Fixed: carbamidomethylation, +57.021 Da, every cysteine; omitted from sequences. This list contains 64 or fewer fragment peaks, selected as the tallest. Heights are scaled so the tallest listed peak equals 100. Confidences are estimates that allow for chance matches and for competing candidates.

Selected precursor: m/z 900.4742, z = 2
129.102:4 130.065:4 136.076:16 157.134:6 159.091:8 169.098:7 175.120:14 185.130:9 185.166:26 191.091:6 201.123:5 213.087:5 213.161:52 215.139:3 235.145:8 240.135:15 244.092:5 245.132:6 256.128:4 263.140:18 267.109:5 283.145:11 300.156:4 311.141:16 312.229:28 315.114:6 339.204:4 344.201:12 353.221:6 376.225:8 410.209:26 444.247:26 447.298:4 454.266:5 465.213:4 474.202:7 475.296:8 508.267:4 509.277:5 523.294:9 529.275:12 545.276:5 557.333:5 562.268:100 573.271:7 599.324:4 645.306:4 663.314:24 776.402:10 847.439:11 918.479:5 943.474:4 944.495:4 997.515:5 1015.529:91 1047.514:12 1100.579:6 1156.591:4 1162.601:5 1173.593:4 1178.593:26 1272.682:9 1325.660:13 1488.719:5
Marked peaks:
- 129.10: y1-H2O
- 136.08: imm Y
- 157.13: AL-CO internal
- 169.10: PA internal
- 185.13: AL internal
- 185.17: a2
- 213.16: b2
- 215.14: LT internal
- 235.15: VY-CO internal
- 240.14: PAA internal
- 256.13: TPG internal
- 263.14: VY internal
- 283.15: YF-CO internal
- 311.14: YF internal
- 312.23: b3
- 315.11: PGC internal
- 353.22: PAAL internal
- 376.23: IVY internal
- 410.21: VYF internal
- 447.30: a4
- 454.27: PAALT internal
- 465.21: y4
- 474.20: YFY internal
- 475.30: b4
- 508.27: y10²⁺
- 523.29: IVYF internal
- 562.27: y5
- 573.27: VYFY internal
- 645.31: y6-H2O
- 663.31: y6
- 776.40: y7
- 847.44: y8
- 918.48: y9
- 997.52: y10-H2O
- 1015.53: y10
- 1178.59: y11
- 1325.66: y12
- 1488.72: y13
Proposed peptides: {"VIVYFYPAALTPGCTK": "confident"}
Mods: only the fixed ones
Chemical formula: C86H130N18O22S
Calculated mass: 1798.9328 Da
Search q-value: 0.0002
From protein: thioredoxin-dependent peroxiredoxin (bcp2, A0ABY3Z5G8)
Measured neutral mass: 1798.934 Da
Stretches of unproven order: V1-I2, G13-K16

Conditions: This sample is of Streptomyces rimosus subsp. rimosus origin. Sample details: material: cells. The digest was prepared with trypsin. Data were collected on Q Exactive HF. Note that fragments of known charge are reported as if singly charged.